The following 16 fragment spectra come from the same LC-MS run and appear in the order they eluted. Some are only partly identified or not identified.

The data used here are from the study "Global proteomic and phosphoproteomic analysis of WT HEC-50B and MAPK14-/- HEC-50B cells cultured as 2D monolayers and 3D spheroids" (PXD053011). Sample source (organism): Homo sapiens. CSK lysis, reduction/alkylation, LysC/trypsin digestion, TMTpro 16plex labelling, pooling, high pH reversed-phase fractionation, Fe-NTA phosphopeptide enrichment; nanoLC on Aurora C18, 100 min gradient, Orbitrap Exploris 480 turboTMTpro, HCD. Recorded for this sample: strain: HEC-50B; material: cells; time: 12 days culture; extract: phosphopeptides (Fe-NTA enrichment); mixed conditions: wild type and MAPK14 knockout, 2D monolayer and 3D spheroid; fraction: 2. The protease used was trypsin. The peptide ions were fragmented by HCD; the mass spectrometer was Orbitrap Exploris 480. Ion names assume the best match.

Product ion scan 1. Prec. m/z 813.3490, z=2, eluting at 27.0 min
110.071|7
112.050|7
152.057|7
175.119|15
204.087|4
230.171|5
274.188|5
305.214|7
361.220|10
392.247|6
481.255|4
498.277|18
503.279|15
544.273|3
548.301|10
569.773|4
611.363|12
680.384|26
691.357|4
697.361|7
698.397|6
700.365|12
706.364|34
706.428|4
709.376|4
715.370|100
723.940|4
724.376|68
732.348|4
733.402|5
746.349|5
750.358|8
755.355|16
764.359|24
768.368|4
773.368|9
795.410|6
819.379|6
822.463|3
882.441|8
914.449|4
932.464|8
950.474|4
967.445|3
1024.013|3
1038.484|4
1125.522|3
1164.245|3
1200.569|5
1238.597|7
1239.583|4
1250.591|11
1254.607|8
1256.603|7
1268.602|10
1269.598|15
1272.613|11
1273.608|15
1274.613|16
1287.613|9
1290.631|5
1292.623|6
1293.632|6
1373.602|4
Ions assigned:
m/z 680.384: y6-H3PO4
m/z 764.359: prec-H3PO4++
m/z 498.277: y4
m/z 175.119: y1
m/z 611.363: y5
m/z 361.220: y3
m/z 548.301: b3-H3PO4
m/z 750.358: b5-H3PO4
m/z 882.441: y8-H3PO4
m/z 305.214: intact tag
m/z 110.071: immonium H
m/z 392.247: b1
m/z 795.410: y7-H3PO4
m/z 274.188: y2
m/z 481.255: y4-NH3
First choice: [TMTpro]-SSS[Phospho]SDS[Phospho]IHSVR 50%; else [TMTpro]-SS[Phospho]SSDS[Phospho]IHSVR 40%

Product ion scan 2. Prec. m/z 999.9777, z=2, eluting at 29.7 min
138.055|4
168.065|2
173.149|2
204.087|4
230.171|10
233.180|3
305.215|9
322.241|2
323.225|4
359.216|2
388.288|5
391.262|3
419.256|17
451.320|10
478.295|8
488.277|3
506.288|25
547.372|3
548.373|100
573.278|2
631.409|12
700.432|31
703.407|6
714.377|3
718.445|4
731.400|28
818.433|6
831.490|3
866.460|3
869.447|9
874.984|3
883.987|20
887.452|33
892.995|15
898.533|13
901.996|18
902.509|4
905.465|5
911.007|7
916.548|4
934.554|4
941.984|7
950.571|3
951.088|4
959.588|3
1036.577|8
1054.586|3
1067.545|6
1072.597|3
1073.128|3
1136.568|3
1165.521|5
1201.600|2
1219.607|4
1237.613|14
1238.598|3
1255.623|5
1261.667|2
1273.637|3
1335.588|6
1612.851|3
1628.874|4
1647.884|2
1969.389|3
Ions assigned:
m/z 548.373: y2
m/z 887.452: b6-H3PO4
m/z 731.400: b4
m/z 506.288: b2
m/z 419.256: b1
m/z 631.409: y3-H3PO4
m/z 451.320: y1
m/z 305.215: intact tag
m/z 478.295: a2
m/z 703.407: a4
m/z 818.433: b5
m/z 1165.521: b8-H2O
m/z 718.445: y4-H3PO4
m/z 916.548: y6-H3PO4
m/z 391.262: a1
m/z 488.277: b2-H2O
m/z 714.377: b4-NH3
First choice: [TMTpro]-NSPQSS[Phospho]PTST[Phospho]PK[TMTpro] 85%

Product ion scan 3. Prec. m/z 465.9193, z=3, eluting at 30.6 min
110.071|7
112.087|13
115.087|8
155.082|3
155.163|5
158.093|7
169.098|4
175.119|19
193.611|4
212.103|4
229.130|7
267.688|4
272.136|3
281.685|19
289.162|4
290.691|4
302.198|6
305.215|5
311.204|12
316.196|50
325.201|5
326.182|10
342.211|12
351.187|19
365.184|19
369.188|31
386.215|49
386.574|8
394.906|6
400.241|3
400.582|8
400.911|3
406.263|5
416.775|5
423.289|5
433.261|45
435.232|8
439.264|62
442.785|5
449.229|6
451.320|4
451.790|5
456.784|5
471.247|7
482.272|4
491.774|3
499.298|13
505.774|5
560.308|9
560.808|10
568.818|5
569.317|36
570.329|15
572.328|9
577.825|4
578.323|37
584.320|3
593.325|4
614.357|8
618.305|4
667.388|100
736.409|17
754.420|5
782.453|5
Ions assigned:
m/z 667.388: y7
m/z 316.196: b3-H3PO4++
m/z 386.215: y4
m/z 433.261: prec-H3PO4+++
m/z 369.188: y4-NH3
m/z 281.685: b2++
m/z 365.184: b3++
m/z 175.119: y1
m/z 736.409: y8-H3PO4
m/z 499.298: y5
m/z 112.087: immonium R-NH3
m/z 158.093: y1-NH3
m/z 449.229: b5++
m/z 305.215: intact tag
m/z 456.784: b6-H3PO4++
m/z 505.774: b6++
m/z 406.263: b1
m/z 169.098: PA internal
m/z 193.611: y4++
m/z 482.272: y5-NH3
m/z 212.103: PGG internal
m/z 289.162: y3
m/z 155.082: PG internal
m/z 272.136: y3-NH3
m/z 400.241: b5-H3PO4++
First choice: [TMTpro]-TRS[Phospho]PALPGGR 99%

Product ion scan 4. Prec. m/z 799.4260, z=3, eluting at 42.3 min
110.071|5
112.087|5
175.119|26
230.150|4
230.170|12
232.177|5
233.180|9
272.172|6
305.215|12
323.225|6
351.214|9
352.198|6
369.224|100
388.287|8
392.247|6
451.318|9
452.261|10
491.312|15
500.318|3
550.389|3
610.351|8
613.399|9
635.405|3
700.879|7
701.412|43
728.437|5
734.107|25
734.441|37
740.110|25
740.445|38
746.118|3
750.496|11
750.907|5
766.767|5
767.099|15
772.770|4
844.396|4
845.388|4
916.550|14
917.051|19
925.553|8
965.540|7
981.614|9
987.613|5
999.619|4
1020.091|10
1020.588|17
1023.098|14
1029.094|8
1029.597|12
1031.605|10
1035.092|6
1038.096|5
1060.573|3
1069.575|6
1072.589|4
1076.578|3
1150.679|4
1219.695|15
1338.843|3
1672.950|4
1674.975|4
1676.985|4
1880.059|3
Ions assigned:
m/z 369.224: y3
m/z 175.119: y1
m/z 1219.695: b5-H3PO4
m/z 491.312: y6-H3PO4++
m/z 305.215: intact tag
m/z 452.261: y4-H3PO4
m/z 351.214: y3-H2O
m/z 981.614: y6-H3PO4
m/z 610.351: b5-H3PO4++
m/z 965.540: b8-H3PO4++
m/z 272.172: y2
m/z 392.247: b1
m/z 352.198: y3-NH3
m/z 987.613: b3
m/z 766.767: prec-H3PO4+++
m/z 112.087: immonium R-NH3
m/z 1150.679: b4
First choice: [TMTpro]-SYK[TMTpro]YS[Phospho]PK[TMTpro]T[Phospho]PPR 99%

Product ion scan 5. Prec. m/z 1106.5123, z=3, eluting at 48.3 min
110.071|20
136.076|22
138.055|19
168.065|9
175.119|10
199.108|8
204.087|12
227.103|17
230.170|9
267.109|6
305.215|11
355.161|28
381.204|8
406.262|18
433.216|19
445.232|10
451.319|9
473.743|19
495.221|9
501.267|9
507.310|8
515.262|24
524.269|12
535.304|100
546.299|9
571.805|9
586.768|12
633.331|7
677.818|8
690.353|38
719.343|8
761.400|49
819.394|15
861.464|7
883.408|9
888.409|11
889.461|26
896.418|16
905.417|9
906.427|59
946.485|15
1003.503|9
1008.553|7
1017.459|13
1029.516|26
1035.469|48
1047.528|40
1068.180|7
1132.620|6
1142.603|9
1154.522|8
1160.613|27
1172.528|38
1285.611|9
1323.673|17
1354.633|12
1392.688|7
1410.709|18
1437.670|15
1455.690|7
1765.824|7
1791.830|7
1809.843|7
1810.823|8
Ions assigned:
m/z 535.304: b2
m/z 906.427: y9
m/z 761.400: b4
m/z 1035.469: y10
m/z 1047.528: b7
m/z 690.353: y7
m/z 1172.528: y11
m/z 355.161: PEQ internal
m/z 1160.613: b8
m/z 1029.516: b7-H2O
m/z 889.461: b5
m/z 136.076: immonium Y
m/z 110.071: immonium H
m/z 433.216: y4
m/z 1410.709: b10
m/z 406.262: b1
m/z 1323.673: b9
m/z 227.103: EP internal
m/z 946.485: b6
m/z 819.394: y8
m/z 1017.459: y10-H2O
m/z 586.768: y11++
m/z 1354.633: y13-H3PO4
m/z 305.215: intact tag
m/z 888.409: y9-H2O
m/z 175.119: y1
m/z 546.299: y5
m/z 1142.603: b8-H2O
m/z 905.417: y17-H3PO4++
m/z 1285.611: y12
m/z 507.310: a2
m/z 199.108: EP-CO internal
m/z 1154.522: y11-H2O
m/z 677.818: y13-H3PO4++
m/z 633.331: y6
m/z 1809.843: y17-H3PO4
m/z 1455.690: y14-H3PO4
m/z 861.464: a5
m/z 1392.688: b10-H2O
m/z 1132.620: a8
m/z 267.109: HE internal
First choice: [TMTpro]-TEPEQGTLYSPEQTS[Phospho]LHESEGSLGNSR 95%

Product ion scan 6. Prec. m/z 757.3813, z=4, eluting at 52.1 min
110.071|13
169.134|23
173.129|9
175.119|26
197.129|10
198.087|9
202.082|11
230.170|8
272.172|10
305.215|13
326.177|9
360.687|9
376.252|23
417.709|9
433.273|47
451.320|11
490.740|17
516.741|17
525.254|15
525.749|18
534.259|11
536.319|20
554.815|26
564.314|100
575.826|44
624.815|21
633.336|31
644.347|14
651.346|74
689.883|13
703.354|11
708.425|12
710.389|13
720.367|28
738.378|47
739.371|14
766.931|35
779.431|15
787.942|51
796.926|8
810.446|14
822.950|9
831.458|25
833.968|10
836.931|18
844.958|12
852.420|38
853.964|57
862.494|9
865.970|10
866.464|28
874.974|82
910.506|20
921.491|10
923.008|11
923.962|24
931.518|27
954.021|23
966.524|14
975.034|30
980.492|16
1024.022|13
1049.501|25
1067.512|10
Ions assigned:
m/z 564.314: b3
m/z 874.974: y16-H3PO4++
m/z 651.346: b4
m/z 787.942: y14-H3PO4++
m/z 738.378: b5
m/z 433.273: b2
m/z 575.826: y10-H3PO4++
m/z 852.420: b6
m/z 633.336: b4-H2O
m/z 975.034: y18-H3PO4++
m/z 720.367: b5-H2O
m/z 931.518: y17-H3PO4++
m/z 175.119: y1
m/z 831.458: y15-H3PO4++
m/z 1049.501: b8-H2O
m/z 923.962: y16++
m/z 376.252: b1
m/z 169.134: PV-CO internal
m/z 624.815: y10++
m/z 536.319: a3
m/z 836.931: y14++
m/z 644.347: y5
m/z 1024.022: y18++
m/z 305.215: intact tag
m/z 689.883: y12-H3PO4++
m/z 202.082: SN internal
m/z 1067.512: b8
m/z 197.129: PV internal
First choice: [TMTpro]-AGMSSNQSISSPVLDAVPRT[Phospho]PSRER 90%; else [TMTpro]-AGMSSNQSISSPVLDAVPRTPS[Phospho]RER 10%

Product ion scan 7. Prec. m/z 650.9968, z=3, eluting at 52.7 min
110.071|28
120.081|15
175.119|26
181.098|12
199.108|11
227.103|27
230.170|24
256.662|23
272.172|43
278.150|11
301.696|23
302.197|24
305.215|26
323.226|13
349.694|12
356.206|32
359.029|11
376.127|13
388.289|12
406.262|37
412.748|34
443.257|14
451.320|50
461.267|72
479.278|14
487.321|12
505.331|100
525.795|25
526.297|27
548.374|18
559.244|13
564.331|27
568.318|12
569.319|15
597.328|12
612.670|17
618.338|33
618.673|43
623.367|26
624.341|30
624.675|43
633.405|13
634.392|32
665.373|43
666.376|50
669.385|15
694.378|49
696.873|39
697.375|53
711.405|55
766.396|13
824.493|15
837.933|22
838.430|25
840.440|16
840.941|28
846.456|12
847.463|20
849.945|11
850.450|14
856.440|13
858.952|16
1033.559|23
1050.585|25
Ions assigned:
m/z 461.267: b2-H3PO4
m/z 711.405: y5
m/z 697.375: y12++ M+1
m/z 694.378: y5-NH3
m/z 618.673: prec-H3PO4+++ M+1
m/z 272.172: y2
m/z 696.873: y12++
m/z 412.748: y6++
m/z 618.338: prec-H3PO4+++
m/z 356.206: y5++
m/z 526.297: y8++ M+1
m/z 305.215: intact tag
m/z 175.119: y1
m/z 1050.585: y8
m/z 525.795: y8++
m/z 1033.559: y8-NH3
m/z 824.493: y6
m/z 559.244: b2
m/z 597.328: y4-NH3
First choice: [TMTpro]-SS[Phospho]PASSPELPWRPR 85%; else [TMTpro]-S[Phospho]SPASSPELPWRPR 10%

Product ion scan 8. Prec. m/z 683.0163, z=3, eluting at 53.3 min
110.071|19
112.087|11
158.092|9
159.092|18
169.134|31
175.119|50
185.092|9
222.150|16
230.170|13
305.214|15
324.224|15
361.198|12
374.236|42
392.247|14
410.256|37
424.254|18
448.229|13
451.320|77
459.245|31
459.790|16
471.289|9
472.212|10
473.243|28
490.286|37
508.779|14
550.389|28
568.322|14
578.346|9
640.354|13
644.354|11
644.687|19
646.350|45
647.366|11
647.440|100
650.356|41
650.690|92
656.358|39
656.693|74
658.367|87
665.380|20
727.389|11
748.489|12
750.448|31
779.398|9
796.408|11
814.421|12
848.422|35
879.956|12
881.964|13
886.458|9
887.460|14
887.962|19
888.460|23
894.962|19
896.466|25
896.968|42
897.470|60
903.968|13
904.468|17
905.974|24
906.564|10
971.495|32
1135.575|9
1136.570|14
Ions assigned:
m/z 650.690: prec-H3PO4+++ M+1
m/z 658.367: y5
m/z 175.119: y1
m/z 646.350: b10-H3PO4++
m/z 650.356: prec-H3PO4+++
m/z 665.380: b4
m/z 159.092: immonium W
m/z 305.214: intact tag
m/z 392.247: b1
m/z 568.322: b8++
m/z 448.229: y3
m/z 640.354: y5-H2O
m/z 814.421: y7-H3PO4
m/z 361.198: y2
m/z 647.366: b4-H2O
m/z 112.087: immonium R-NH3
m/z 727.389: y6-H3PO4
m/z 158.092: y1-NH3
m/z 578.346: b3
First choice: [TMTpro]-SVSSLSNRSS[Phospho]PLSWR 95%

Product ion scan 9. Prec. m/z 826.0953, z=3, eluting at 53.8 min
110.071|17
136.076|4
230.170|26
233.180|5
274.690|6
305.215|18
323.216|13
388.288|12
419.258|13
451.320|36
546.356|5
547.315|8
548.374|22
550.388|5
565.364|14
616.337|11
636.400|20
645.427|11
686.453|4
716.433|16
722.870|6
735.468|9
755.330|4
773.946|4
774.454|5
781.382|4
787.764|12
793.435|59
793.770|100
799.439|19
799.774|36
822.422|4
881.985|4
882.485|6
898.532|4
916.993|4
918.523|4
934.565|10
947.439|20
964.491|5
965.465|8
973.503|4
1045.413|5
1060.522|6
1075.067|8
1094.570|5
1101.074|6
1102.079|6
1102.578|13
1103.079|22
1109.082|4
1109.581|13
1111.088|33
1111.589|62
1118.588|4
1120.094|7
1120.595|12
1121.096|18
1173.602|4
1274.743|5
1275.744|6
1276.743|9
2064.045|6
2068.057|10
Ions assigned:
m/z 793.770: prec-H3PO4+++ M+1
m/z 793.435: prec-H3PO4+++
m/z 451.320: y1
m/z 636.400: y3
m/z 947.439: b6-H3PO4
m/z 305.215: intact tag
m/z 716.433: y10++
m/z 565.364: y2
m/z 419.258: b1
m/z 616.337: b3-H3PO4
m/z 934.565: y6
m/z 735.468: y4
m/z 547.315: b2
m/z 882.485: y13++ M+1
m/z 1060.522: b7-H3PO4
m/z 722.870: b10-H3PO4++
m/z 964.491: b15-H3PO4++
m/z 1045.413: b6
m/z 774.454: y11++ M+1
m/z 881.985: y13++
m/z 822.422: b12-H3PO4++
m/z 1173.602: b8-H3PO4
m/z 773.946: y11++
First choice: [TMTpro]-NQS[Phospho]SEDILRDAQVANK[TMTpro] 95%

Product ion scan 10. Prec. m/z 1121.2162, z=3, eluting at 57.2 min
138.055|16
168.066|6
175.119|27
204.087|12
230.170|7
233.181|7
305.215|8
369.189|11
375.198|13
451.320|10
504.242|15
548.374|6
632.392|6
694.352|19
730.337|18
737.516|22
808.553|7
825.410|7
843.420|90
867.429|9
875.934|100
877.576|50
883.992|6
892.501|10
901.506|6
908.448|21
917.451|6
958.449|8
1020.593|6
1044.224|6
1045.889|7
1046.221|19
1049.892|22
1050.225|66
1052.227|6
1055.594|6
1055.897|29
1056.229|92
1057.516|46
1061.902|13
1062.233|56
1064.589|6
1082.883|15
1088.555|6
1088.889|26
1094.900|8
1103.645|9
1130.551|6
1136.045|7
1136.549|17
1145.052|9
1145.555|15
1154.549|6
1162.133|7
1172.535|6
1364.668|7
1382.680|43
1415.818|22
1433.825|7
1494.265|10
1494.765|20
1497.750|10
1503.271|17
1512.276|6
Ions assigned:
m/z 875.934: y15++
m/z 843.420: y7
m/z 877.576: b3-H3PO4
m/z 1057.516: y9
m/z 1382.680: y12
m/z 175.119: y1
m/z 737.516: b1
m/z 694.352: PRDPID internal
m/z 730.337: y6
m/z 504.242: y4
m/z 1145.555: y21-H3PO4++ M+1
m/z 375.198: y3
m/z 369.189: PRD internal
m/z 867.429: y15-NH3++
m/z 1145.052: y21-H3PO4++
m/z 305.215: intact tag
m/z 958.449: y8
m/z 808.553: b2
m/z 1364.668: y12-H2O
m/z 825.410: y7-H2O
m/z 917.451: y16-H3PO4++
m/z 1088.555: prec-H3PO4+++
m/z 1172.535: y10
First choice: [TMTpro]-K[TMTpro]AS[Phospho]PEAAST[Phospho]PRDPIDVDLPEEAER 95%

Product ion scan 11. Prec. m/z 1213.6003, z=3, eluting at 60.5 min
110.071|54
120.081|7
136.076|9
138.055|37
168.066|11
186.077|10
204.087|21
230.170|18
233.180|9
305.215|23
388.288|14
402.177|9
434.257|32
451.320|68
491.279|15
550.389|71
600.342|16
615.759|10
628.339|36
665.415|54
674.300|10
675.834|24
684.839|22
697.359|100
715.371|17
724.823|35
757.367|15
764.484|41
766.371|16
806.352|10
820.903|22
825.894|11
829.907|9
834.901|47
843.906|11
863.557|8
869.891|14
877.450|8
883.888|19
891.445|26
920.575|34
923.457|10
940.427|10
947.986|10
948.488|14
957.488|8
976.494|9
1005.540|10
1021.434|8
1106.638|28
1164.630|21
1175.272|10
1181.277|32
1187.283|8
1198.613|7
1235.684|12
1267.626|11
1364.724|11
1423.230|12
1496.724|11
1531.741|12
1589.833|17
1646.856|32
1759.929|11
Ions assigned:
m/z 697.359: b4-H2O
m/z 550.389: y2
m/z 451.320: y1
m/z 665.415: y3
m/z 110.071: immonium H
m/z 834.901: b13-H3PO4++
m/z 764.484: y4
m/z 628.339: b3
m/z 724.823: b11-H2O++
m/z 920.575: y6
m/z 434.257: b1
m/z 1646.856: y13
m/z 1106.638: y8
m/z 891.445: b14-H3PO4++
m/z 305.215: intact tag
m/z 684.839: b11-H3PO4++
m/z 883.888: b13++
m/z 1589.833: y12
m/z 715.371: b4
m/z 766.371: b12-H3PO4++
m/z 600.342: a3
m/z 491.279: b2
m/z 948.488: b15-H3PO4++ M+1
m/z 1235.684: y9
m/z 1531.741: b12-H3PO4
m/z 1364.724: y10
m/z 1759.929: y14
m/z 1267.626: b10-H3PO4
m/z 947.986: b15-H3PO4++
m/z 806.352: b12-H2O++
m/z 1005.540: y16++
m/z 940.427: b14++
m/z 923.457: b6-H2O
m/z 674.300: b10-H2O++
m/z 136.076: immonium Y
m/z 976.494: b16-H3PO4++
m/z 402.177: TYH internal
m/z 863.557: y5
First choice: [TMTpro]-EGHSPEGS[Phospho]TVTYHLLGPQEEGEGVVDVK[TMTpro] 45%; else [TMTpro]-EGHS[Phospho]PEGSTVTYHLLGPQEEGEGVVDVK[TMTpro] 30%; else [TMTpro]-EGHSPEGST[Phospho]VTYHLLGPQEEGEGVVDVK[TMTpro] 10%; else [TMTpro]-EGHSPEGSTVT[Phospho]YHLLGPQEEGEGVVDVK[TMTpro] 10%

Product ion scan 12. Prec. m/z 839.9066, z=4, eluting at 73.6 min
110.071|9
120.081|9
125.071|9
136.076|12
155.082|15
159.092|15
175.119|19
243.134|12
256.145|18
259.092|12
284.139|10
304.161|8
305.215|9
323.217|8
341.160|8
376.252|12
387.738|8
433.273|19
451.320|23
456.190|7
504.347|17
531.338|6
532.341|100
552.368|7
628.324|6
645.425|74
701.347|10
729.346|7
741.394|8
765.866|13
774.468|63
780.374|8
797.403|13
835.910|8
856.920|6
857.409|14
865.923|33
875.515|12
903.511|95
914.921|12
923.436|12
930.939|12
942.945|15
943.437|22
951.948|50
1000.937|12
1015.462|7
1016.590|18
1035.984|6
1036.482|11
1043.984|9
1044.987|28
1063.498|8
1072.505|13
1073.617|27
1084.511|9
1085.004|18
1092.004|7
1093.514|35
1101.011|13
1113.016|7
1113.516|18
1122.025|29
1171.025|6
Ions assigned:
m/z 532.341: b3
m/z 903.511: b6
m/z 645.425: b4
m/z 774.468: b5
m/z 951.948: y18-H3PO4++
m/z 1093.514: y20-H3PO4++
m/z 865.923: y16-H3PO4++
m/z 1122.025: y21-H3PO4++
m/z 1044.987: y19-H3PO4++
m/z 1073.617: b8
m/z 175.119: y1
m/z 433.273: b2
m/z 256.145: PW-CO internal
m/z 1016.590: b7
m/z 504.347: a3
m/z 155.082: GP internal
m/z 159.092: immonium W
m/z 765.866: y14-H3PO4++
m/z 1000.937: y18++
m/z 259.092: EE internal
m/z 243.134: LE internal
m/z 875.515: a6
m/z 376.252: b1
m/z 923.436: y17-H3PO4++
m/z 914.921: y16++
m/z 284.139: PW internal
m/z 701.347: y13-H3PO4++
m/z 305.215: intact tag
m/z 341.160: GPW internal
m/z 304.161: y2
m/z 456.190: PWGD internal
First choice: [TMTpro]-AGVLEELGPWGDSLEET[Phospho]GAATGSRREER 50%; else [TMTpro]-AGVLEELGPWGDSLEETGAATGS[Phospho]RREER 30%; else [TMTpro]-AGVLEELGPWGDSLEETGAAT[Phospho]GSRREER 15%

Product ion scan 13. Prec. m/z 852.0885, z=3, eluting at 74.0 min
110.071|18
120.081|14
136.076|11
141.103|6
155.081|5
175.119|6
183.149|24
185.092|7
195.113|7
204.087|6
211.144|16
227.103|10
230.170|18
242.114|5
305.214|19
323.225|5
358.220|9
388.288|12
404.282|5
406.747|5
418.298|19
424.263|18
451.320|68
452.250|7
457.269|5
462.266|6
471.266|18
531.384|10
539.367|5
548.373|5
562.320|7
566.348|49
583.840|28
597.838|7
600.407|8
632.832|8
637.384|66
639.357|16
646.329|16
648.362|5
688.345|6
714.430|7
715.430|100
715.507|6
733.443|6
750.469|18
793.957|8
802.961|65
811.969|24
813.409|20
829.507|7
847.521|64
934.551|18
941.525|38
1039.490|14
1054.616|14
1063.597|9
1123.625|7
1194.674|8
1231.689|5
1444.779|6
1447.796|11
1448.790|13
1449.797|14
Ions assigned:
m/z 715.430: b4-H3PO4
m/z 451.320: y1
m/z 637.384: y3
m/z 847.521: y5
m/z 566.348: y2
m/z 941.525: b6-H3PO4
m/z 183.149: PL-CO internal
m/z 813.409: b4
m/z 418.298: b1
m/z 305.214: intact tag
m/z 934.551: y6
m/z 424.263: y5++
m/z 750.469: y4
m/z 211.144: PL internal
m/z 1054.616: b7-H3PO4
m/z 531.384: b2
m/z 227.103: PE internal
m/z 1063.597: y7
m/z 600.407: b3-H3PO4
m/z 185.092: SP internal
m/z 829.507: y5-H2O
m/z 733.443: y4-NH3
First choice: [TMTpro]-LLS[Phospho]DPELS[Phospho]ATESPLADK[TMTpro] 65%; else [TMTpro]-LLS[Phospho]DPELSAT[Phospho]ESPLADK[TMTpro] 30%

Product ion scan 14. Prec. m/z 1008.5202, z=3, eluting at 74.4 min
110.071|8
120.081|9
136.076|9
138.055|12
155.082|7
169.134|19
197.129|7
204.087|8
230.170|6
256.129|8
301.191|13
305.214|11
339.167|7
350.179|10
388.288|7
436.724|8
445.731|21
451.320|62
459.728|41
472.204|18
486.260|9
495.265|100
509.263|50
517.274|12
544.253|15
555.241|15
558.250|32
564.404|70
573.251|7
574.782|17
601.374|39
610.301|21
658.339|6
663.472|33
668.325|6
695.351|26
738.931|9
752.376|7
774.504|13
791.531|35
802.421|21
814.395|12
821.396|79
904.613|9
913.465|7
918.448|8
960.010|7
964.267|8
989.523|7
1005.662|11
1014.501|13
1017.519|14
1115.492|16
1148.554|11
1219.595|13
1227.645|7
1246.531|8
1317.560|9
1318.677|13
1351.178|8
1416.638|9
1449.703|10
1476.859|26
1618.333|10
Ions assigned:
m/z 821.396: b6-H3PO4
m/z 564.404: y2
m/z 451.320: y1
m/z 791.531: y4
m/z 663.472: y3
m/z 695.351: b4
m/z 1476.859: y11
m/z 169.134: PV-CO internal
m/z 472.204: PGTTD internal
m/z 1115.492: b8
m/z 1017.519: b8-H3PO4
m/z 774.504: y4-NH3
m/z 1219.595: b10-H3PO4
m/z 1148.554: b9-H3PO4
m/z 305.214: intact tag
m/z 1005.662: y6
m/z 1449.703: b12-H3PO4
m/z 904.613: y5
m/z 1416.638: b11
m/z 738.931: y11++
m/z 1317.560: b10
m/z 256.129: PGT internal
m/z 918.448: b7-H3PO4
m/z 1246.531: b9
m/z 197.129: PV internal
m/z 155.082: PG internal
m/z 752.376: b5
m/z 573.251: PGTTDT internal
First choice: [TMTpro]-STSDGS[Phospho]PVMAVMPGTTDTIQVLK[TMTpro] 99%

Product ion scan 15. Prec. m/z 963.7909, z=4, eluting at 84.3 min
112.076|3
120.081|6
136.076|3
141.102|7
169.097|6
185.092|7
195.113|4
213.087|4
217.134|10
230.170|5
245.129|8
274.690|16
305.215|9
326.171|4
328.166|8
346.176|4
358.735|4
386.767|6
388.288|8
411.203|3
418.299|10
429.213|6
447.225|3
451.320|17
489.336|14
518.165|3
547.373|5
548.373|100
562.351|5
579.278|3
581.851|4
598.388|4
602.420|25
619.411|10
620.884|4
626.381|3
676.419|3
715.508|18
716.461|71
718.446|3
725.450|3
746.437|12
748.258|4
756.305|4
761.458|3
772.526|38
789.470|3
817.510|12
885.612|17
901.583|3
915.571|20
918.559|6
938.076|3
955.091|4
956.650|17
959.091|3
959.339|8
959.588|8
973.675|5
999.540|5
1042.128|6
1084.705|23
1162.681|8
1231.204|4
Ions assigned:
m/z 548.373: y2
m/z 716.461: y4
m/z 772.526: b5
m/z 602.420: b3
m/z 1084.705: b8
m/z 915.571: b12++
m/z 715.508: b4
m/z 956.650: b7
m/z 885.612: b6
m/z 451.320: y1
m/z 274.690: y2++
m/z 489.336: b2
m/z 746.437: PSEK[TMTpro] internal
m/z 817.510: y5
m/z 217.134: PF-CO internal
m/z 619.411: y3
m/z 418.299: b1
m/z 305.215: intact tag
m/z 328.166: PFT-H2O internal
m/z 245.129: PF internal
m/z 1162.681: y8
m/z 185.092: PS internal
m/z 141.102: PA-CO internal
m/z 918.559: y6
m/z 120.081: immonium F
m/z 169.097: PA internal
m/z 1042.128: b15-H3PO4++
m/z 562.351: EK[TMTpro] internal
m/z 213.087: PD internal
m/z 346.176: PFT internal
m/z 358.735: y4++
m/z 955.091: b13-H2O++
m/z 326.171: PDL internal
m/z 447.225: PFTT internal
First choice: [TMTpro]-LALLGLAQPSEK[TMTpro]PSS[Phospho]PSPDLPFTTPAPK[TMTpro] 65%; else [TMTpro]-LALLGLAQPSEK[TMTpro]PS[Phospho]SPSPDLPFTTPAPK[TMTpro] 15%; else [TMTpro]-LALLGLAQPSEK[TMTpro]PSSPS[Phospho]PDLPFTTPAPK[TMTpro] 15%

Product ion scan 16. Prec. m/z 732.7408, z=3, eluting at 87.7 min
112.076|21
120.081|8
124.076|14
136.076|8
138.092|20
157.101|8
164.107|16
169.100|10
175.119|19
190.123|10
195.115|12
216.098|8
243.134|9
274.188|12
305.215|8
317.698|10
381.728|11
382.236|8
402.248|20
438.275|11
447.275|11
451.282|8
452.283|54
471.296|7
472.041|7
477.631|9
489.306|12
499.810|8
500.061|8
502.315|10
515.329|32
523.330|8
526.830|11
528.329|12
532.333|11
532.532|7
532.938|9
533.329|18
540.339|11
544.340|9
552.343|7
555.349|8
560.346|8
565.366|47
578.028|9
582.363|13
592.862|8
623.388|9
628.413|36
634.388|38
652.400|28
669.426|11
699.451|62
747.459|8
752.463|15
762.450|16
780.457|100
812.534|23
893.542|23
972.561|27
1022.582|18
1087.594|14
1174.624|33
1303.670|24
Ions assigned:
m/z 780.457: b4
m/z 699.451: y6
m/z 452.283: b1
m/z 565.366: b2
m/z 634.388: b3-H2O
m/z 628.413: y5
m/z 1174.624: y10
m/z 515.329: y4
m/z 652.400: b3
m/z 972.561: y8
m/z 1303.670: y11
m/z 812.534: y7
m/z 893.542: b5
m/z 402.248: y3
m/z 175.119: y1
m/z 1022.582: b6
m/z 762.450: b4-H2O
m/z 752.463: a4
m/z 1087.594: y9
m/z 274.188: y2
m/z 243.134: IE internal
m/z 305.215: intact tag
m/z 120.081: immonium F
m/z 216.098: SQ internal
First choice: [TMTpro]-FLSQIESDC[Carbamidomethyl]LALLQVR 99%